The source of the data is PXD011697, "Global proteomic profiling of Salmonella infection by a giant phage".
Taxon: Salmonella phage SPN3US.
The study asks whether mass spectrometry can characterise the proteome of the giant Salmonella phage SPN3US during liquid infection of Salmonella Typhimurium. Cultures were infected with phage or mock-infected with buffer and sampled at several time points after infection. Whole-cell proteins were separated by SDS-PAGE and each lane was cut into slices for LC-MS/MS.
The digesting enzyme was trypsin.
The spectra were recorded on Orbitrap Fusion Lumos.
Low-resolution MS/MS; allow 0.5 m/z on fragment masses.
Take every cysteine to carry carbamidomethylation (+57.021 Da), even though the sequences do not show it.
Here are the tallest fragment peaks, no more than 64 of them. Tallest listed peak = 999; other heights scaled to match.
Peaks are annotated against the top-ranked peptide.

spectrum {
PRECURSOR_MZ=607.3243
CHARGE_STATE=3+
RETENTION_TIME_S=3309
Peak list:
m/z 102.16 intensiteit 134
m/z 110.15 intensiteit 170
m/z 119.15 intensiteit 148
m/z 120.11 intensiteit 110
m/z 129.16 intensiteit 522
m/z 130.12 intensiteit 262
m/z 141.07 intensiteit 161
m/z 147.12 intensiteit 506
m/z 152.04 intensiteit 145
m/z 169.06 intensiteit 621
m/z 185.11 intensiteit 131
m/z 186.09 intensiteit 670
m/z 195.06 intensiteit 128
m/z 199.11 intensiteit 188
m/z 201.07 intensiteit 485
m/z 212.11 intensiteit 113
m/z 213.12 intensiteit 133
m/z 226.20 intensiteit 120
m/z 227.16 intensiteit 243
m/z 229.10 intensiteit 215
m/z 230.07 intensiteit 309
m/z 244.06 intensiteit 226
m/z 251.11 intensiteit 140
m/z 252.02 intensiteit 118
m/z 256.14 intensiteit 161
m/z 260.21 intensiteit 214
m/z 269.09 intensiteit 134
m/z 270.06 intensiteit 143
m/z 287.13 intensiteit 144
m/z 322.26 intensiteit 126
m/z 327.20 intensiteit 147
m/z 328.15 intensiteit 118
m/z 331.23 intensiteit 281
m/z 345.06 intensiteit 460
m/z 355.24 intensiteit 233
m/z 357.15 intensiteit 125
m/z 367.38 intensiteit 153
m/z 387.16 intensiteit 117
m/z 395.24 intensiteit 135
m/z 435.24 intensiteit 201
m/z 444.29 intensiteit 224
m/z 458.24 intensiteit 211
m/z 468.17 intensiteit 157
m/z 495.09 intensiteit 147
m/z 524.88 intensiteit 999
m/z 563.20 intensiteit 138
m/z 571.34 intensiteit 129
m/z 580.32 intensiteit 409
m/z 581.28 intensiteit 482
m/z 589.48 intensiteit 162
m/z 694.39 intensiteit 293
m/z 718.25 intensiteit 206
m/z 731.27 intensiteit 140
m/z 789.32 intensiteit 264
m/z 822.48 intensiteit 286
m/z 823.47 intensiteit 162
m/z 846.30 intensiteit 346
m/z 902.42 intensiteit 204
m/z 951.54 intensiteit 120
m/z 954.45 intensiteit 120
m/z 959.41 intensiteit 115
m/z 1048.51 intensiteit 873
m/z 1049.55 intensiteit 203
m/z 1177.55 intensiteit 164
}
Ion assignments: 147.12 = y1+ | 260.21 = y2+ | 331.23 = y3+ | 444.29 = y4+ | 581.28 = y5+ | 694.39 = y6+ | 822.48 = y7+ | 951.54 = y8+ | 1048.51 = y9+ | 524.88 = y9++ | 1177.55 = y10+ | 589.48 = y10++ | 186.09 = b2+ | 287.13 = b3+ | 435.24 = b8++ | 129.16 = y1-H2O+ | 580.32 = y10-H2O++ | 169.06 = b2-NH3+ | 269.09 = b3-H2O+ | 270.06 = b3-NH3+ | 110.15 = immonium H | 823.47 = y7+ M+1 | 1049.55 = y9+ M+1
Shortlist:
1) GQTQDIEPEQIHLAIK | firm, 99%
Chemical formula: C79H130N22O27
Mass error: +1.9 ppm
Bonds covered: 12 of 15
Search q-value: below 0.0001
Order taken from the database: G1-Q2, Q4-I6